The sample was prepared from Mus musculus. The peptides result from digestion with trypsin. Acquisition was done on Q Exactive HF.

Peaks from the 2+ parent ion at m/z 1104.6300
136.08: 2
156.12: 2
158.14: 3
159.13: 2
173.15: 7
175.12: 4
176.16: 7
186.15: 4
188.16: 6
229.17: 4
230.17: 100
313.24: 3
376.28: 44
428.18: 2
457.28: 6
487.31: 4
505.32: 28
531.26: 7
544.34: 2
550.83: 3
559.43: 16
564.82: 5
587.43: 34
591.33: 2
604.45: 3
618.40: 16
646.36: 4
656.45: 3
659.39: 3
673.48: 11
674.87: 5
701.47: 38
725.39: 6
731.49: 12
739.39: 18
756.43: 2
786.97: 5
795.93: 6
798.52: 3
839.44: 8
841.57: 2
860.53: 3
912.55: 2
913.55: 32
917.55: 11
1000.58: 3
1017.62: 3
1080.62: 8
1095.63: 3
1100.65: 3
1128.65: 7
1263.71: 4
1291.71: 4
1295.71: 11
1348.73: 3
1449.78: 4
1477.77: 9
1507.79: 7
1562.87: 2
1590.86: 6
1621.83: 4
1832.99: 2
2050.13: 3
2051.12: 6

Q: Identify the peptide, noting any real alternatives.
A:
#1 [TMT6plex]-K[TMT6plex]NPDSQYGELIEK[TMT6plex] | high

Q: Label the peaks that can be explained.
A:
ion	m/z
y1+	376.28
y2+	505.32
y3+	618.40
y4+	731.49
y5+	860.53
y6+	917.55
y7+	1080.62
y9+	1295.71
y11+	1507.79
y12+	1621.83
b1+	587.43
b2+	701.47
b3+	798.52
b4+	913.55
b5+	1000.58
b6+	1128.65
b6++	564.82
b7+	1291.71
b7++	646.36
b8+	1348.73
b8++	674.87
b9+	1477.77
b9++	739.39
b10+	1590.86
b10++	795.93
b12+	1832.99
y2-H2O+	487.31
a1+	559.43
a2+	673.48
a6+	1100.65
a7+	1263.71
a9+	1449.78
a10+	1562.87
parent-H2O++	1095.63
internal PDSQ	428.18
Imm-Y	136.08
whole tag	230.17

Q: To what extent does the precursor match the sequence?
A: That is an error of +2.2 ppm, since the calculated m/z is 1104.6276.

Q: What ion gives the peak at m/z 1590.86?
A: m/z: 1590.86 | Ion: b10+ | Description: the first 10 residues (KNPDSQYGEL), charge 1+